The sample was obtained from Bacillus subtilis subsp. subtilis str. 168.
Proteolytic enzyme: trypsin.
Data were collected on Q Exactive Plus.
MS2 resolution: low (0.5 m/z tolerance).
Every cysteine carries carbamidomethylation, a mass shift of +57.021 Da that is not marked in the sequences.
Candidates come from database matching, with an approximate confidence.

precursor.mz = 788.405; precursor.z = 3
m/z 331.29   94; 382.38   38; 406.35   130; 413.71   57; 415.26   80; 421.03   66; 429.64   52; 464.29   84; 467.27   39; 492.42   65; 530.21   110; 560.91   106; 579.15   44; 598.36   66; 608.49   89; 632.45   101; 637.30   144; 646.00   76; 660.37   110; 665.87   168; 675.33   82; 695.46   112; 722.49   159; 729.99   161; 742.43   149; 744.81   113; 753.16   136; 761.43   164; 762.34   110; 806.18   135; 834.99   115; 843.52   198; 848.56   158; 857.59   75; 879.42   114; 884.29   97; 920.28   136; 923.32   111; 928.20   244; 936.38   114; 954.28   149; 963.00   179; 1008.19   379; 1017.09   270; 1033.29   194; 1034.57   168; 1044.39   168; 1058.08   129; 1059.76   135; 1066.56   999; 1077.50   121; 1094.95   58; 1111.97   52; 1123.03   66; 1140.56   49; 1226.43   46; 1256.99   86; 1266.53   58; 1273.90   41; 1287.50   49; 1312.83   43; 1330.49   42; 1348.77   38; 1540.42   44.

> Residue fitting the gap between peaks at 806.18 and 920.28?
The gap amounts to 114.10; the matching residue is asparagine (N) at residue mass 114.04.

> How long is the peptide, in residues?
24 residues long.

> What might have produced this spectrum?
{"WAYASAGVNLGPVGGTTTDTLVGR": "99%"}

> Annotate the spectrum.
421.03 b3 | 579.15 b5 | 637.30 y13²⁺ | 660.37 y6 | 665.87 y14²⁺ | 722.49 y15²⁺ | 742.43 b16-H2O²⁺ | 761.43 y7 | 806.18 b8 | 843.52 b18-H2O²⁺ | 848.56 y18-H2O²⁺ | 857.59 y18²⁺ | 920.28 b9 | 936.38 y20²⁺ | 1008.19 b21-H2O²⁺ | 1017.09 b21²⁺ | 1033.29 b10 | 1044.39 y22-H2O²⁺ | 1066.56 b22²⁺ | 1077.50 y11 | 1094.95 b23²⁺ | 1330.49 y14

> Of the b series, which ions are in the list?
b3, b5, b8, b9, b10, b21, b22 and b23.